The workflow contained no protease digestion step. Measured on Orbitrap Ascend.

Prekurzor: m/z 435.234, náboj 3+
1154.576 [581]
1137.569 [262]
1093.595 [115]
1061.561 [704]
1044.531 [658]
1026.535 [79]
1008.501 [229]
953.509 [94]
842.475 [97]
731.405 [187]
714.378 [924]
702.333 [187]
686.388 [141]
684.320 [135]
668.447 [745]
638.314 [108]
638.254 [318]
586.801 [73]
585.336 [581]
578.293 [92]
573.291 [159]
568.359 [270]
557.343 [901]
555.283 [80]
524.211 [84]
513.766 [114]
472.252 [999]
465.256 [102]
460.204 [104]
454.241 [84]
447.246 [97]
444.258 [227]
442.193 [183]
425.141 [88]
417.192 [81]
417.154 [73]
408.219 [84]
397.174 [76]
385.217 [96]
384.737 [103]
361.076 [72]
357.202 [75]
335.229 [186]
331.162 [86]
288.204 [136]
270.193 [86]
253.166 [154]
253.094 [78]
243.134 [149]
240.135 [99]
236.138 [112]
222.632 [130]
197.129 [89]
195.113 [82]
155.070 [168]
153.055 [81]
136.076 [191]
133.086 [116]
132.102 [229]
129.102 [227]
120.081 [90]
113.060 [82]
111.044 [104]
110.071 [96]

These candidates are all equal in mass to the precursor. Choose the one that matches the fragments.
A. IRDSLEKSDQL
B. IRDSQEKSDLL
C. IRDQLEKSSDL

Choice A, IRDSLEKSDQL.

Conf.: near certain
Fragment matches:
- y1, 132.102
- y2-NH3, 243.134
- b2-NH3, 253.166
- b2, 270.193
- internal-KSD, 331.162
- b3, 385.217
- a4, 444.258
- b4-H2O, 454.241
- internal-EKSD, 460.204
- b8(2+), 465.256
- b4, 472.252
- b9-H2O(2+), 513.766
- a5, 557.343
- y5-NH3, 573.291
- b5, 585.336
- b10(2+), 586.801
- a6, 686.388
- y6-NH3, 702.333
- b6, 714.378
- b7, 842.475
- b9, 1044.531
- b10-H2O, 1154.576